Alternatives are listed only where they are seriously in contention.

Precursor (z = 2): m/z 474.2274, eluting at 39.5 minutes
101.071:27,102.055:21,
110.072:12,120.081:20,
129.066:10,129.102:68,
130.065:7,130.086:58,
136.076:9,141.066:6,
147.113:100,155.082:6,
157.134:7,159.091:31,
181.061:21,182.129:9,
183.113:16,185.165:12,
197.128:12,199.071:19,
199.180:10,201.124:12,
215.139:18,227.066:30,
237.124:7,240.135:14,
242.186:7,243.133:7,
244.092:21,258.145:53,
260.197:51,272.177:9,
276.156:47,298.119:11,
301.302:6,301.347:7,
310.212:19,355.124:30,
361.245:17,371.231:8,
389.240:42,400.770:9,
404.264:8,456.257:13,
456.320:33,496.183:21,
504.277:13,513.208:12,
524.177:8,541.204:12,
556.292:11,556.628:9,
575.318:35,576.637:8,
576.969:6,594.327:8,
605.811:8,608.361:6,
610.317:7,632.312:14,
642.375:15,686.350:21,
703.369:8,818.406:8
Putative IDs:
  EDQWLEK: confident, 99%
Formula: C42H62N10O15
Theoretical neutral mass: 946.4396 Da
Mass error: +0.7 ppm
Backbone bonds with an ion: 5 of 6
Protein match: Neural cell adhesion molecule 2 (Ncam2, O35136)
Location: 636-642
Observed mass: 946.440 Da
Residues the ladder does not order: D2-Q3
Ion assignments:
101.071:27 (imm. Q),102.055:21 (a1),
110.072:12 (n/a),120.081:20 (n/a),
129.066:10 (n/a),129.102:68 (y1-H2O),
130.065:7 (n/a),130.086:58 (y1-NH3),
136.076:9 (n/a),141.066:6 (n/a),
147.113:100 (y1),155.082:6 (n/a),
157.134:7 (n/a),159.091:31 (imm. W),
181.061:21 (n/a),182.129:9 (n/a),
183.113:16 (n/a),185.165:12 (n/a),
197.128:12 (n/a),199.071:19 (n/a),
199.180:10 (n/a),201.124:12 (n/a),
215.139:18 (int. LE-CO),227.066:30 (b2-H2O),
237.124:7 (n/a),240.135:14 (n/a),
242.186:7 (n/a),243.133:7 (int. LE),
244.092:21 (int. DQ),258.145:53 (y2-H2O),
260.197:51 (n/a),272.177:9 (n/a),
276.156:47 (y2),298.119:11 (n/a),
301.302:6 (n/a),301.347:7 (n/a),
310.212:19 (n/a),355.124:30 (b3-H2O),
361.245:17 (n/a),371.231:8 (y3-H2O),
389.240:42 (y3),400.770:9 (n/a),
404.264:8 (n/a),456.257:13 (n/a),
456.320:33 (n/a),496.183:21 (n/a),
504.277:13 (n/a),513.208:12 (n/a),
524.177:8 (n/a),541.204:12 (b4-H2O),
556.292:11 (n/a),556.628:9 (n/a),
575.318:35 (y4),576.637:8 (n/a),
576.969:6 (n/a),594.327:8 (n/a),
605.811:8 (n/a),608.361:6 (n/a),
610.317:7 (n/a),632.312:14 (n/a),
642.375:15 (n/a),686.350:21 (y5-NH3),
703.369:8 (n/a),818.406:8 (y6)

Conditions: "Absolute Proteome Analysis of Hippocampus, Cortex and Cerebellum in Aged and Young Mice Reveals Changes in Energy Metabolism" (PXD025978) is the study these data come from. The biological source of the sample is Mus musculus. The peptides result from digestion with trypsin. Fragmentation was carried out by HCD, with Q Exactive HF as the instrument.